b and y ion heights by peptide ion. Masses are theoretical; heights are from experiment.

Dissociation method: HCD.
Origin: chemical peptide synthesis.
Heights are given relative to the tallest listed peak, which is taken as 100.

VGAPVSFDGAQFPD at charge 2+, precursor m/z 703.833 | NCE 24
134.045/3 (y(1));
157.097/2 (b(2));
228.134/3 (b(3));
231.098/100 (y(2));
378.166/16 (y(3));
424.255/7 (b(5));
773.383/4 (b(8));
901.441/3 (b(10));
1029.500/13 (b(11));
1176.568/30 (b(12))

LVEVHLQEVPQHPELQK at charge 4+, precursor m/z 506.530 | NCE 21
147.113/1 (y(1));
213.160/16 (b(2));
307.679/1 (y(5)^2+);
342.202/1 (b(3));
376.208/1 (y(6)^2+);
444.902/1 (y(11)^3+);
470.589/2 (b(12)^3+);
474.761/1 (b(8)^2+);
482.596/1 (y(12)^3+);
488.764/4 (y(8)^2+);
528.283/3 (y(13)^3+);
538.298/2 (y(9)^2+);
561.306/7 (y(14)^3+);
602.820/1 (y(10)^2+);
604.320/100 (y(15)^3+);
614.351/3 (y(5));
637.343/39 (y(16)^3+);
666.849/1 (y(11)^2+);
705.380/1 (b(12)^2+);
723.391/1 (y(12)^2+);
976.521/1 (y(8))

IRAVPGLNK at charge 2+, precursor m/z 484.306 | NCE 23
147.113/37 (y(1));
261.156/55 (y(2));
270.192/6 (b(2));
341.230/2 (b(3));
354.232/7 (b(7)^2+);
374.240/4 (y(3));
411.253/6 (b(8)^2+);
427.764/3 (y(8)^2+);
431.261/3 (y(4));
440.298/82 (b(4));
528.314/47 (y(5));
537.351/3 (b(5));
594.372/28 (b(6));
627.382/2 (y(6));
698.420/11 (y(7));
707.456/100 (b(7));
821.499/54 (b(8))

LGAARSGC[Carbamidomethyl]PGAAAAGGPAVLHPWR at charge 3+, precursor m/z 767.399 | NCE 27
171.113/2 (b(2));
175.119/7 (y(1));
298.159/9 (y(4)^2+);
313.187/2 (b(4));
354.701/4 (y(5)^2+);
361.198/3 (y(2));
404.235/4 (y(6)^2+);
458.251/65 (y(3));
464.227/25 (b(10)^2+);
469.288/2 (b(5));
488.280/44 (y(8)^2+);
499.745/70 (b(11)^2+);
516.791/26 (y(9)^2+);
535.264/100 (b(12)^2+);
545.301/23 (y(10)^2+);
570.783/60 (b(13)^2+);
580.820/25 (y(11)^2+);
595.310/31 (y(4));
606.301/18 (b(14)^2+);
616.338/16 (y(12)^2+);
634.812/14 (b(15)^2+);
651.857/6 (y(13)^2+);
663.323/14 (b(16)^2+);
708.394/25 (y(5));
711.849/7 (b(17)^2+);
747.368/17 (b(18)^2+);
764.413/6 (y(16)^2+);
773.372/21 (b(8));
796.902/15 (b(19)^2+);
807.462/10 (y(6));
853.444/6 (b(20)^2+);
878.500/5 (y(7));
921.973/27 (b(21)^2+);
927.447/7 (b(10));
970.500/3 (b(22)^2+);
975.552/41 (y(8));
998.484/12 (b(11));
1032.574/19 (y(9));
1069.521/12 (b(12));
1089.595/66 (y(10));
1140.558/12 (b(13));
1160.632/33 (y(11));
1211.595/11 (b(14));
1231.669/16 (y(12));
1268.616/14 (b(15));
1302.707/7 (y(13));
1325.638/15 (b(16))

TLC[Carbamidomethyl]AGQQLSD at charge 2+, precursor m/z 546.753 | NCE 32
134.045/27 (y(1));
215.139/22 (b(2));
221.077/100 (y(2));
375.170/18 (b(3));
446.207/12 (b(4));
503.228/7 (b(5));
631.287/13 (b(6));
759.345/38 (b(7))

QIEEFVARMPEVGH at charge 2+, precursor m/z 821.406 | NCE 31
156.077/100 (y(1));
213.098/84 (y(2));
242.150/18 (b(2));
312.167/28 (y(3));
371.193/10 (b(3));
441.209/4 (y(4));
498.258/2 (y(9)^2+);
500.235/8 (b(4));
538.262/30 (y(5));
571.792/3 (y(10)^2+);
636.314/7 (y(11)^2+);
647.304/5 (b(5));
669.302/11 (y(6));
700.835/11 (y(12)^2+);
743.872/5 (b(13)^2+);
757.377/6 (y(13)^2+);
825.404/18 (y(7));
896.441/40 (y(8));
973.510/11 (b(8));
995.509/26 (y(9));
1104.551/13 (b(9));
1142.578/26 (y(10));
1271.620/20 (y(11));
1330.646/20 (b(11));
1400.663/45 (y(12));
1429.714/16 (b(12));
1486.736/20 (b(13))

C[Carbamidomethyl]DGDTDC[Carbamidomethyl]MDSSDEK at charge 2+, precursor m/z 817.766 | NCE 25
276.065/88 (b(2));
276.155/42 (y(2));
333.086/25 (b(3));
391.182/14 (y(3));
448.113/100 (b(4));
478.214/15 (y(4));
549.161/19 (b(5));
565.246/59 (y(5));
664.188/26 (b(6));
680.273/75 (y(6));
811.314/67 (y(7));
971.344/76 (y(8));
1070.286/23 (b(9));
1086.371/96 (y(9));
1187.419/100 (y(10));
1359.468/57 (y(12))

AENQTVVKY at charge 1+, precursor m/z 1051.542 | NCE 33
201.087/20 (b(2));
310.176/49 (y(2));
315.130/31 (b(3));
409.245/24 (y(3));
443.188/46 (b(4));
508.313/15 (y(4));
544.236/100 (b(5));
609.361/17 (y(5));
643.305/64 (b(6));
742.373/26 (b(7));
851.462/11 (y(7))

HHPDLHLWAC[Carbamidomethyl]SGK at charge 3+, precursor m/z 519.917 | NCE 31
147.113/31 (y(1));
204.134/12 (y(2));
275.125/100 (b(2));
291.166/17 (y(3));
369.178/42 (b(6)^2+);
411.202/3 (y(7)^2+);
425.720/12 (b(7)^2+);
451.197/20 (y(4));
479.732/18 (y(8)^2+);
487.205/23 (b(4));
522.234/36 (y(5));
536.274/32 (y(9)^2+);
554.278/6 (b(9)^2+);
600.289/40 (b(5));
642.314/82 (y(11)^2+);
708.313/72 (y(6));
710.843/11 (y(12)^2+);
737.348/17 (b(6));
821.397/51 (y(7));
850.432/5 (b(7));
958.456/6 (y(8))

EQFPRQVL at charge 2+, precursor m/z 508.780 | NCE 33
132.102/13 (y(1));
231.170/4 (y(2));
258.108/22 (b(2));
306.695/5 (y(5)^2+);
380.229/2 (y(6)^2+);
405.177/2 (b(3));
515.330/10 (y(4));
612.383/100 (y(5));
658.331/2 (b(5));
759.451/70 (y(6));
786.389/6 (b(6));
885.458/3 (b(7));
887.510/1 (y(7))

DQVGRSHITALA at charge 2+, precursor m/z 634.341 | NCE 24
203.139/6 (y(2));
244.093/6 (b(2));
274.176/1 (y(3));
343.161/1 (b(3));
375.224/6 (y(4));
390.691/5 (b(7)^2+);
447.233/10 (b(8)^2+);
488.308/2 (y(5));
497.757/30 (b(9)^2+);
512.799/2 (y(10)^2+);
533.275/100 (b(10)^2+);
556.284/1 (b(5));
576.828/6 (y(11)^2+);
589.817/74 (b(11)^2+);
643.316/1 (b(6));
780.375/7 (b(7));
893.459/13 (b(8));
925.521/4 (y(9));
994.506/2 (b(9));
1024.590/2 (y(10));
1065.544/3 (b(10))